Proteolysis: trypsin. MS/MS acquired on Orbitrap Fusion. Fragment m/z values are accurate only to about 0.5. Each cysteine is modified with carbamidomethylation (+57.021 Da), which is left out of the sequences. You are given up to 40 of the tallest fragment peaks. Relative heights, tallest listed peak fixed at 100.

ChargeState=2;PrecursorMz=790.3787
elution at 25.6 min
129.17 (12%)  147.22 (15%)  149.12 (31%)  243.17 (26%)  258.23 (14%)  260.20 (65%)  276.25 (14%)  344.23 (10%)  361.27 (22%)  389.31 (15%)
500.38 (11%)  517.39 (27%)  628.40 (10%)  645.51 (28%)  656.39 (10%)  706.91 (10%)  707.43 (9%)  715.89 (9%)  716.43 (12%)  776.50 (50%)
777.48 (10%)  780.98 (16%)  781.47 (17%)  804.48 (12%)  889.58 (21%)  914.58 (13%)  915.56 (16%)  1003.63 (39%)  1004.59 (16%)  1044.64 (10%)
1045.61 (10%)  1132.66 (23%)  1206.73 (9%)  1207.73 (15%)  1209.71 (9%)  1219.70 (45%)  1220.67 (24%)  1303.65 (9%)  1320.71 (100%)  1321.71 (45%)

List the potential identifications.
MQTSENLMQQIEK (99%)

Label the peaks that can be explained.
129.17	y1-H2O
147.22	y1
243.17	b2-NH3
258.23	y2-H2O
260.20	b2
276.25	y2
344.23	b3-NH3
361.27	b3
389.31	y3
500.38	y4-NH3
517.39	y4
628.40	y5-NH3
645.51	y5
715.89	y12-H2O 2+
776.50	y6
777.48	y6 M+1
781.47	parent-H2O 2+
804.48	b7
889.58	y7
1003.63	y8
1004.59	y8 M+1
1132.66	y9
1219.70	y10
1220.67	y10 M+1
1303.65	y11-NH3
1320.71	y11
1321.71	y11 M+1

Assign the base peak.
m/z: 1320.71 | Ion: y11 | Description: the last 11 residues (TSENLMQQIEK), charge 1+